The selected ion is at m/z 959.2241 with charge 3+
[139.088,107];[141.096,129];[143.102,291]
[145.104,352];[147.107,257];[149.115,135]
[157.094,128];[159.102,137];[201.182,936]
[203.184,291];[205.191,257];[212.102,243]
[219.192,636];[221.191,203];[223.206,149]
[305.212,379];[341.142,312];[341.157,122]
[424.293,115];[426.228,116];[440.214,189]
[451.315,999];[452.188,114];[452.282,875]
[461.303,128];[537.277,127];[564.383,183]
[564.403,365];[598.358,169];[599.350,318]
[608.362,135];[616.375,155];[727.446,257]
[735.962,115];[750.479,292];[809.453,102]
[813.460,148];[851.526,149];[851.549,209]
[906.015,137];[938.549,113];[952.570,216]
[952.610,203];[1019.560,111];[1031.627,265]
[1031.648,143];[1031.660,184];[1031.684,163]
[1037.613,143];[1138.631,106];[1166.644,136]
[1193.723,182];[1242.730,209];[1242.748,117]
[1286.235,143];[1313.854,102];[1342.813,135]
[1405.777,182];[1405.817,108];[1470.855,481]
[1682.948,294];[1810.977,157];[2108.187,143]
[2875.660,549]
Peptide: (+304.21)-FFK(+304.21)PNVEPDQLTTWLK(+304.21) [very strong]
Elemental formula: C115[13C]21H211N30[15N]3O34 | Theoretical neutral mass: 2874.6412 Da | Mass error: +3.2 ppm | Share of listed intensity explained: 41% | Protein: Protein disulfide-isomerase (Ahy_A07g033739, A0A445C9Y8) | Protein's organism: Arachis hypogaea | Residues the ladder does not order: P4-N5, V6-E7, P8-D9
Fragment assignments:
305.212 intact tag
424.293 a1
440.214 int PNVE
451.315 y1
452.282 b1
564.403 y2
599.350 b2
750.479 y3
851.526 y4
906.015 b10²⁺
952.570 y5
1031.648 b3
1193.723 y7
1242.748 b5
1405.817 y9
1470.855 b7
1682.948 b9
1810.977 b10
2108.187 b13-H2O
2875.660 prec

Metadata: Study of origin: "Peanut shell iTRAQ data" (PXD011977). Sample organism: Arachis hypogaea. Proteins were cut into peptides with trypsin. Source instrument: TripleTOF 5600.